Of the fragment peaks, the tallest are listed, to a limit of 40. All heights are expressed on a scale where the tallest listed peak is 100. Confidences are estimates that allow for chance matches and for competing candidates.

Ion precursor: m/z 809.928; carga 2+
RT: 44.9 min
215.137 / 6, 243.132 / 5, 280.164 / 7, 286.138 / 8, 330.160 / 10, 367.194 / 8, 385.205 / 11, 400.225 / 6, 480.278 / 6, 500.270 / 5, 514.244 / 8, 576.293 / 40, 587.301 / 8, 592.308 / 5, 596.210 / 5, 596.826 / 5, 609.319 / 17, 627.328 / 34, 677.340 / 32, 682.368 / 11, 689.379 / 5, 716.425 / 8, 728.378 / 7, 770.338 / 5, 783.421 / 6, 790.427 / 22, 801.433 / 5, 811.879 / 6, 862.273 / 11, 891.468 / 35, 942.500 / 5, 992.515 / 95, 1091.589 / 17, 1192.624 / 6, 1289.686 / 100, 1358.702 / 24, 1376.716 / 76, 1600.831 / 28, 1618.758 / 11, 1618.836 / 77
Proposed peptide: LESPTVTTLTPTSSGK [near certain]
Chemical formula: C69H119N17O27
Calculated mass: 1617.8461 Da
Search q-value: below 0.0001
Protein match: Pyrroline-5-carboxylate reductase 2 (PYCR2, Q17QJ7)
Measured neutral mass: 1617.841 Da
Fragment assignments:
215.137	a2+
243.132	b2+
286.138	SPT internal
330.160	b3+
385.205	SPTV internal
500.270	PTVTT internal
576.293	y6+
596.826	y12++
609.319	b6-H2O+
627.328	b6+
677.340	y7+
728.378	b7+
790.427	y8+
891.468	y9+
942.500	b9+
992.515	y10+
1091.589	y11+
1192.624	y12+
1289.686	y13+
1358.702	y14-H2O+
1376.716	y14+
1618.836	parent+

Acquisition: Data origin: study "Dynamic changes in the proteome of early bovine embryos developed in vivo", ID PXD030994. This one is from Bos taurus. Recorded for this sample: strain: Holstein (donor dams); material: pooled embryos; setting: developed in vivo; time: blastocyst. Proteins were proteolysed with trypsin. The mass spectrometer was timsTOF Pro.